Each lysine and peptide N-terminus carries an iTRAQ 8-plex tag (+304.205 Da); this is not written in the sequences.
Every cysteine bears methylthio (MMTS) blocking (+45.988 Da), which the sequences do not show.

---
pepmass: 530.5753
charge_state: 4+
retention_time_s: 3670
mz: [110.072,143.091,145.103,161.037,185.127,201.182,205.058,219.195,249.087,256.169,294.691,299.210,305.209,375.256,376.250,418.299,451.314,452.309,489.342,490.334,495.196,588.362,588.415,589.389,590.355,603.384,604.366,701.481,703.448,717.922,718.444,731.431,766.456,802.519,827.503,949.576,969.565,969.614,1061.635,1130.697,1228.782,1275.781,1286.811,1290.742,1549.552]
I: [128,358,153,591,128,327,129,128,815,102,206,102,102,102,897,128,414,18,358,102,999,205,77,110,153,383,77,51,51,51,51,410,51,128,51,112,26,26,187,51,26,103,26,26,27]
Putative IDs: {"AINQIAAALFTIHK": "99%"}
Modifications: only the fixed ones | Intensity explained: 37% | Backbone bonds with an ion: 9 of 13 | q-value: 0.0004 | Protein's organism: Homo sapiens | Precursor neutral mass: 2118.272 Da
Interpreted peaks:
m/z 451.314: y1
m/z 294.691: y2++
m/z 802.519: y4
m/z 949.576: y5
m/z 1275.781: y9
m/z 376.250: b1
m/z 489.342: b2
m/z 603.384: b3
m/z 731.431: b4
m/z 827.503: b5-NH3
m/z 969.565: b7-NH3
m/z 110.072: immonium H

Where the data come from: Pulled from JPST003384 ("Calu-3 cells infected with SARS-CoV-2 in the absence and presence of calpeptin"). The sample was prepared from Homo sapiens. Recorded for this sample: strain: Calu-3; material: cells. Peptides were generated by digestion with trypsin. Measurements were performed with TripleTOF 5600 as the instrument.